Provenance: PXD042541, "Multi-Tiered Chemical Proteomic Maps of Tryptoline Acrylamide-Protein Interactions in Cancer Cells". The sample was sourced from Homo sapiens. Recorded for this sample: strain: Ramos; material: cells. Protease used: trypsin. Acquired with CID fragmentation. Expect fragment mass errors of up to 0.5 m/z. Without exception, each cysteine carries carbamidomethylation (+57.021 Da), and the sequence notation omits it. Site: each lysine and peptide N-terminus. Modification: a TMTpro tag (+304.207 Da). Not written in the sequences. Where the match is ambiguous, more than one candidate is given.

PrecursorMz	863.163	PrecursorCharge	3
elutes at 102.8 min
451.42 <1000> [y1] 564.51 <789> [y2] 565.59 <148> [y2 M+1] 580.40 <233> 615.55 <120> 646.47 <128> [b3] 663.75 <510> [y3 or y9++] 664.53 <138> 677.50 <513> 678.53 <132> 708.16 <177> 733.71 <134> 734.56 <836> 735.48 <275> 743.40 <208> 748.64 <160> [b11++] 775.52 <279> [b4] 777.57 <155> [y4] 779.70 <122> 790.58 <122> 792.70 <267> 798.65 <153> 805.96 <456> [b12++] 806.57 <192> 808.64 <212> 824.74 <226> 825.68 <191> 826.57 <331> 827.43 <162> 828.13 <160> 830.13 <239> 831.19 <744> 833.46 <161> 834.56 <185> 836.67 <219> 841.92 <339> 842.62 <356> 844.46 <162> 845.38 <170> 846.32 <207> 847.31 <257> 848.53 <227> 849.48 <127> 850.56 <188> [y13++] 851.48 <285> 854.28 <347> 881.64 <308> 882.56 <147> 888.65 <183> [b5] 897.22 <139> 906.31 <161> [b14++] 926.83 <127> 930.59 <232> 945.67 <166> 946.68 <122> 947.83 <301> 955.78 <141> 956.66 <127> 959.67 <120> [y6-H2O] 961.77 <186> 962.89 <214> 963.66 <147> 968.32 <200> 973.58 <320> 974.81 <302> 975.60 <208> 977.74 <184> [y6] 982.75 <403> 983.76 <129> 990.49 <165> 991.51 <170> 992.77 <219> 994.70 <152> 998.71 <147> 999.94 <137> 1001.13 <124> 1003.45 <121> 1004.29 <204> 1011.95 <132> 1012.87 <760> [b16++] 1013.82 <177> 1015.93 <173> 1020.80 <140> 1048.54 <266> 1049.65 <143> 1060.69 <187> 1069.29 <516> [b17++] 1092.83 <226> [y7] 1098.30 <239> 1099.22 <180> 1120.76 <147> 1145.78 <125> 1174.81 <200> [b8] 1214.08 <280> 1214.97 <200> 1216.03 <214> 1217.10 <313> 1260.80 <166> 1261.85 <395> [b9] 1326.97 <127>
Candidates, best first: {"ELVELSQASPHDISNVLK": "99%"}
Mods: only the fixed ones
Calculated mass: 2586.4514 Da
Explained intensity: 27%
Bonds covered: 10 of 17
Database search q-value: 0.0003
Species: Homo sapiens
Precursor neutral mass: 2586.467 Da
Order not fixed by the main ion series: E1-V3, S6-A8, P10-H11, I13-S14, N15-V16